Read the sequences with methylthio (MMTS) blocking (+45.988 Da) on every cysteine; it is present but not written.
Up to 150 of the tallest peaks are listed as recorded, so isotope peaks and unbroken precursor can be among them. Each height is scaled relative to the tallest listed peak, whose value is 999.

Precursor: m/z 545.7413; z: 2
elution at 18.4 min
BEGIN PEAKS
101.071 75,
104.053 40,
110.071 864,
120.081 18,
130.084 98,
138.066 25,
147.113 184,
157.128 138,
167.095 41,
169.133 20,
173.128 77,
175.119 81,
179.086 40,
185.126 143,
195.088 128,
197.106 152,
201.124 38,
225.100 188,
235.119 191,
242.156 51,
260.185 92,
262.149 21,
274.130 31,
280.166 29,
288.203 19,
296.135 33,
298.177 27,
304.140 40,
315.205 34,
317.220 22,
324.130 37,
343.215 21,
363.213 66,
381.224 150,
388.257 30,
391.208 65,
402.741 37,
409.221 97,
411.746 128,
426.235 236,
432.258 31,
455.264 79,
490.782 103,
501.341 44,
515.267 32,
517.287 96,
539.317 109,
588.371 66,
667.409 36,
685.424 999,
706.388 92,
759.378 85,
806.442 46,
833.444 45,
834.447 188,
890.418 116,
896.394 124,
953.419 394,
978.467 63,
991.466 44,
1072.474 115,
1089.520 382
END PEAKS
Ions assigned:
175.119  y1 +R
262.149  y2 +S
432.258  y4 +IG
896.394  y8
953.419  y9 +G
195.088  b2 +HG
167.095  a2
110.071  imm(H)
Best candidate: HGCDTVIGSR
Match probability: 99%
Modifications: only the fixed ones; Formula: C42H71N15O15S2; Monoisotopic mass: 1089.4695 Da; Backbone bonds with an ion: 5 of 9; Measured neutral mass: 1089.468 Da; Stretches of unproven order: C3-V6, I7-G8

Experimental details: Taxonomy: Acipenser baerii. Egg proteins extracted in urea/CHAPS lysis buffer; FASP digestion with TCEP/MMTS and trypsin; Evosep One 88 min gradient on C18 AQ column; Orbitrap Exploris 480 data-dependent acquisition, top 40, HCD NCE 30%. Digested with trypsin. Run on Orbitrap Exploris 480.